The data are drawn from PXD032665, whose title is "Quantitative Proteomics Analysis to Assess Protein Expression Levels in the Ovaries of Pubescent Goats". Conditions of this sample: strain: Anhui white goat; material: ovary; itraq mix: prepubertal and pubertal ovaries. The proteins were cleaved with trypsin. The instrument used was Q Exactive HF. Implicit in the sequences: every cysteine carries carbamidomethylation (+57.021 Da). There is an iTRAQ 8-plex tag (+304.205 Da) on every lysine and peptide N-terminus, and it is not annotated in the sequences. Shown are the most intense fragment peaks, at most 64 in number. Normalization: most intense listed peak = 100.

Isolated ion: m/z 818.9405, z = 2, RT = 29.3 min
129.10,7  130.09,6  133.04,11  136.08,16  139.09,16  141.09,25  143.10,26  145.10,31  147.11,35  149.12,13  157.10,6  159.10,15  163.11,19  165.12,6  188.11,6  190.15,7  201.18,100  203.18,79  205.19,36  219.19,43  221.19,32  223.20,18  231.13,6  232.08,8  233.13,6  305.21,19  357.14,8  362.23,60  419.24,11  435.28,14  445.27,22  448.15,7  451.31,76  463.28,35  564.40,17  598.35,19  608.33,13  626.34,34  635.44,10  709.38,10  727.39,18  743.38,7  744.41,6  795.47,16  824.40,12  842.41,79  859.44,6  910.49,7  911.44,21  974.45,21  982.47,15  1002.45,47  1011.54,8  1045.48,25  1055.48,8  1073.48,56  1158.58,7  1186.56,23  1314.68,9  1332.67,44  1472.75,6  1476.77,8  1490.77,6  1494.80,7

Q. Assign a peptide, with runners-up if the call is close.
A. GTYTDCAIK [almost certain]

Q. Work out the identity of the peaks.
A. y1 at 451.31, y2 at 564.40, y3 at 635.44, y4 at 795.47, y5 at 910.49, y6 at 1011.54, b1 at 362.23, b2 at 463.28, b3 at 626.34, b4 at 727.39, b5 at 842.41, b6 at 1002.45, b7 at 1073.48, b8 at 1186.56, b2-H2O at 445.27, b3-H2O at 608.33, b4-H2O at 709.38, b5-H2O at 824.40, b7-H2O at 1055.48, a2 at 435.28, a3 at 598.35, a6 at 974.45, a7 at 1045.48, internal-CA at 232.08, internal-TDCA at 448.15, imm C(cam) at 133.04, imm Y at 136.08